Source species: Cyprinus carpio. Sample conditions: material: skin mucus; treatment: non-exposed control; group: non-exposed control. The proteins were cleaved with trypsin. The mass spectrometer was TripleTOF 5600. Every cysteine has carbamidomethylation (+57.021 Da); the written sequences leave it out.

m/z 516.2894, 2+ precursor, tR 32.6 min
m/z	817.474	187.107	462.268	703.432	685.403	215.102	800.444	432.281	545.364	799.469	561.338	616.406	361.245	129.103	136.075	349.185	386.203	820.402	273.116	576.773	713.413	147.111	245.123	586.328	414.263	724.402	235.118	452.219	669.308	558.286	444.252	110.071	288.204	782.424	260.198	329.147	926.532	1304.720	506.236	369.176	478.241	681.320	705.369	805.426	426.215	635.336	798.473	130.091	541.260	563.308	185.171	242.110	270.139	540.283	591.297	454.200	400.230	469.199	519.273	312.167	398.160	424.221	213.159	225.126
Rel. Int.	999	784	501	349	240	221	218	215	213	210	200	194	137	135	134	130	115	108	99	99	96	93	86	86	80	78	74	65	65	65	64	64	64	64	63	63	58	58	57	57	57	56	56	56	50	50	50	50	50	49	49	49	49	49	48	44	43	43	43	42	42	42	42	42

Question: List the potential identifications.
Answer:
1. DVNSAIATIK	99%

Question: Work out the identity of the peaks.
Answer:
| m/z | ion |
|---|---|
| 817.474 | y8 |
| 187.107 | a2 |
| 703.432 | y7 |
| 215.102 | b2 |
| 800.444 | y8-NH3 |
| 432.281 | y4 |
| 545.364 | y5 |
| 799.469 | y8-H2O |
| 616.406 | y6 |
| 361.245 | y3 |
| 129.103 | y1-H2O |
| 386.203 | int NSAI |
| 147.111 | y1 |
| 260.198 | y2 |
| 329.147 | b3 |
| 400.230 | y8-H2O++ |
| 469.199 | b5-H2O |
| 398.160 | b4-H2O |

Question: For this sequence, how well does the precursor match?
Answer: Error in ppm: -1.6 (calculated m/z 516.2902).

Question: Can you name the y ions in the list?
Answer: y1, y2, y3, y4, y5, y6, y7 and y8.

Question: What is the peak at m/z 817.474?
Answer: The peak at m/z 817.474 is the ion y8, which here means the last 8 residues (NSAIATIK), charge 1+.